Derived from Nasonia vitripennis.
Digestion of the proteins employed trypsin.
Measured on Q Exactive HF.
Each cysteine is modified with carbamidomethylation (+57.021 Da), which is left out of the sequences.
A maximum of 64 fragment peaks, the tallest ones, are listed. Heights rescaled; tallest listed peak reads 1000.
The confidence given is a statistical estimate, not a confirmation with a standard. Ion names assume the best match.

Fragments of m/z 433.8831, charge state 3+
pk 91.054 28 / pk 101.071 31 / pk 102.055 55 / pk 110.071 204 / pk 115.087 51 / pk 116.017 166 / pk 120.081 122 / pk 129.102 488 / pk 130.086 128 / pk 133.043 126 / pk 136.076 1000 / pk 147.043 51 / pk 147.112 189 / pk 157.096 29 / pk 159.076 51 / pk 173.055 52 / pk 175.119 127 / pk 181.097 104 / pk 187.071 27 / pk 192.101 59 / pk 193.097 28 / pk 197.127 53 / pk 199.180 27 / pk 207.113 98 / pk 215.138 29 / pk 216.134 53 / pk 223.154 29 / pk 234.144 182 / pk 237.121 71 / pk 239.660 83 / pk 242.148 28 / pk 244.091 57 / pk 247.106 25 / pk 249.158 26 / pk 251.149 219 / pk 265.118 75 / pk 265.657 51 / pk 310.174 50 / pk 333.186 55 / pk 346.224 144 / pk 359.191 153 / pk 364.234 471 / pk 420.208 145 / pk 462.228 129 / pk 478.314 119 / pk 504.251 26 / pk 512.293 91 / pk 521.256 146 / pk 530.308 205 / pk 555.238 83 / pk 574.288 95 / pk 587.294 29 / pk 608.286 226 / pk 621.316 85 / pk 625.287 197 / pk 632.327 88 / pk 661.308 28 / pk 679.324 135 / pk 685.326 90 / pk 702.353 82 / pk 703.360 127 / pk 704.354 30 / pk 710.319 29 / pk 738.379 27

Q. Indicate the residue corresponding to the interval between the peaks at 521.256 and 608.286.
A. Here the gap is 87.030, a match for serine (S) with its residue mass of 87.032.

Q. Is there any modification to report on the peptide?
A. No modification to report.

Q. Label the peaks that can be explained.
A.
ion	m/z
y1	147.112
y2	234.144
y4	420.208
y5	521.256
y6	608.286
y7	679.324
b2	251.149
b3	364.234
b5	621.316
y1-H2O	129.102
y1-NH3	130.086
y2-H2O	216.134
y7-H2O	661.308
b3-H2O	346.224
a2	223.154
E immonium	102.055
H immonium	110.071
C(cam) immonium	133.043

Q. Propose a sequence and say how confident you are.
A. HLIPCASTGESK (confidence 99%)